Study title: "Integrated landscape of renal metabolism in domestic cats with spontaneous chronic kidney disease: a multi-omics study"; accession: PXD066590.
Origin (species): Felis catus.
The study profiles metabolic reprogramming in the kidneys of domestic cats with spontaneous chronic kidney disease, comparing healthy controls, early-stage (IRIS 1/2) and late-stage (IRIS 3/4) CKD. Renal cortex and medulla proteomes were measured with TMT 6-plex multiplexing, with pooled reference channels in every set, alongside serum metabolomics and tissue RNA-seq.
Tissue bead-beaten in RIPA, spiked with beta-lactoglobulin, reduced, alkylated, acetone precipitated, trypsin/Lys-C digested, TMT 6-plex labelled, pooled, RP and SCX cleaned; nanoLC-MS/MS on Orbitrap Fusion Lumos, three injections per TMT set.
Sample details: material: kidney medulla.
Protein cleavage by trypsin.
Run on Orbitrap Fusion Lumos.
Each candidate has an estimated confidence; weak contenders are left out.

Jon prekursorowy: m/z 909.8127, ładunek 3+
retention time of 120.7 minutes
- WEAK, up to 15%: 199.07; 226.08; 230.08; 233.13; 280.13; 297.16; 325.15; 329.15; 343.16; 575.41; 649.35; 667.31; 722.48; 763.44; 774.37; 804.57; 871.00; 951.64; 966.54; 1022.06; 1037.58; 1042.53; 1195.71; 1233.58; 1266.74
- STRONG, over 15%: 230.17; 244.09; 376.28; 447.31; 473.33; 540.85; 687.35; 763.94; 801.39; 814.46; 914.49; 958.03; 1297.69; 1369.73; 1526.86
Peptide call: ENVDNLQSSLTPYADEFK(tmt)AK(tmt) (0.99)
Modifications: a TMT 6/10/11-plex tag on K18 and a TMT 6/10/11-plex tag on K20
Molecular formula: C115[13C]8H193N27[15N]2O40
Theoretical neutral mass: 2726.4169 Da
Matched intensity: 64%
Bonds covered: 14 of 19
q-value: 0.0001
Explained peaks: {"b2-H2O": 226.08, "int(DN)": 230.08, "intact tag": 230.17, "b2": 244.09, "b3-H2O": 325.15, "int(NVD)": 329.15, "b3": 343.16, "y1": 376.28, "y2": 447.31, "y5++": 540.85, "b6-H2O": 667.31, "y9++": 763.94, "y3": 804.57, "y10++": 814.46, "y11++": 871.00, "y4": 951.64, "y13++": 958.03, "y14++": 1022.06, "y6": 1195.71, "y7": 1266.74, "y9": 1526.86}